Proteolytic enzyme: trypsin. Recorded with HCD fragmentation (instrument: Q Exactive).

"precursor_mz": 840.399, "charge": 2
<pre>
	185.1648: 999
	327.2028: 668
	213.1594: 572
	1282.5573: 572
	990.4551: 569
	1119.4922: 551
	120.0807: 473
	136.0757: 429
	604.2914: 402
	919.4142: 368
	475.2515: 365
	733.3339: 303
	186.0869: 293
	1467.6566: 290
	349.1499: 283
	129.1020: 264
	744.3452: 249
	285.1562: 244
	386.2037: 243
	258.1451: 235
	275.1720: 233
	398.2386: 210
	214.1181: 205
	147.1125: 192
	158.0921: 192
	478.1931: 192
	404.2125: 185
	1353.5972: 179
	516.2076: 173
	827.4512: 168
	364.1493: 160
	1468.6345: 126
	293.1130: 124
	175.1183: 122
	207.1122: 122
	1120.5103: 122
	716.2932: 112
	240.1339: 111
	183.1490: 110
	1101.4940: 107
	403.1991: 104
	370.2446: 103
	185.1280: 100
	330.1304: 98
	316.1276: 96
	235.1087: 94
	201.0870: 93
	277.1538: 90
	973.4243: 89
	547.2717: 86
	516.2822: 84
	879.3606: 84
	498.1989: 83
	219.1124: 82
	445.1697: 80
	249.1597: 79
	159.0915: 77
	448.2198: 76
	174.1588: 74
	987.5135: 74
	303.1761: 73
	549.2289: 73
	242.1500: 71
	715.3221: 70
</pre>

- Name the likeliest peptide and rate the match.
  IVNAYEAWEEAEQK (0.99)

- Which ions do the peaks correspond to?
  * 129.1020 = y1-H2O
* 136.0757 = imm(Y)
* 147.1125 = y1
* 158.0921 = internal-NA-CO
* 159.0915 = imm(W)
* 185.1648 = a2
* 186.0869 = internal-NA
* 201.0870 = internal-EA
* 207.1122 = internal-AY-CO
* 213.1594 = b2
* 214.1181 = internal-VN
* 235.1087 = internal-AY
* 258.1451 = y2-NH3
* 275.1720 = y2
* 285.1562 = internal-VNA
* 293.1130 = internal-YE
* 316.1276 = internal-WE
* 327.2028 = b3
* 330.1304 = internal-EEA
* 349.1499 = internal-NAY
* 364.1493 = internal-AYE
* 370.2446 = a4
* 386.2037 = y3-H2O
* 398.2386 = b4
* 404.2125 = y3
* 445.1697 = internal-WEE
* 448.2198 = internal-VNAY
* 475.2515 = y4
* 478.1931 = internal-NAYE
* 516.2076 = internal-EAWE
* 604.2914 = y5
* 715.3221 = y6-H2O
* 733.3339 = y6
* 919.4142 = y7
* 973.4243 = y8-NH3
* 990.4551 = y8
* 1101.4940 = y9-H2O
* 1119.4922 = y9
* 1282.5573 = y10
* 1353.5972 = y11

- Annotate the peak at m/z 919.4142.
  The signal at m/z 919.4142 is annotated y7: the last 7 residues (WEEAEQK), charge 1+.

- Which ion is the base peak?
  At m/z 185.1648 the ion is a2, which denotes the first 2 residues (IV), charge 1+, minus CO.

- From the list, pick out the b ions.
  b2, b3 and b4.

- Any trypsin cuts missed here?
  Missed sites: 0.